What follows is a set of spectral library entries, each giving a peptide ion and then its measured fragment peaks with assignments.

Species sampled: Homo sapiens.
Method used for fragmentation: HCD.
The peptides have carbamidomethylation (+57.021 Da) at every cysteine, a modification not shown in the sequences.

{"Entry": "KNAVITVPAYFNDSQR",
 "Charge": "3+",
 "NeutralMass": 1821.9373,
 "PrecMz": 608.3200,
 "mz_values": [113.073, 120.082, 127.497, 129.104, 130.509, 135.579, 135.841, 136.077, 136.086, 141.104, 147.114, 156.237, 159.077, 169.099, 171.284, 175.120, 197.130, 201.125, 213.089, 217.552, 223.201, 225.045, 229.120, 239.096, 244.169, 253.120, 283.146, 305.690, 327.133, 332.163, 345.144, 376.152, 390.211, 413.257, 418.793, 465.200, 505.242, 549.257, 549.760, 552.324, 602.253, 619.287, 627.391, 689.386, 708.445, 726.454, 731.565, 760.421, 766.353, 894.551, 929.417, 1000.457, 1097.510, 1099.497, 1313.757],
 "intensity_values": [2.6, 19.5, 2.6, 9.6, 3.0, 2.8, 2.7, 100.0, 5.5, 16.7, 3.5, 3.7, 4.3, 28.8, 3.1, 6.2, 3.7, 24.6, 7.8, 3.3, 4.2, 8.4, 18.2, 17.2, 15.6, 6.5, 5.9, 4.6, 6.5, 7.6, 4.8, 38.4, 20.7, 6.1, 5.5, 31.5, 6.8, 17.0, 30.9, 5.0, 5.4, 42.2, 8.4, 9.9, 6.5, 36.4, 5.9, 24.1, 44.6, 9.1, 52.2, 28.2, 35.4, 6.1, 5.6],
 "assignment": ["b2-H2O 2+", "F immonium", "", "", "", "", "", "Y immonium", "", "int(PA-CO)", "", "", "", "int(PA)", "", "y1", "int(VP)", "int(TV)", "", "", "", "", "", "", "", "y4 2+", "", "b6-NH3 2+", "", "int(PAY)", "", "", "y3", "b4", "", "", "y4", "y9 2+", "", "", "y5-NH3", "y5", "b6", "", "b7-H2O", "b7", "", "", "y6", "b9", "y7", "y8", "y9", "", ""]}
Certainty: probable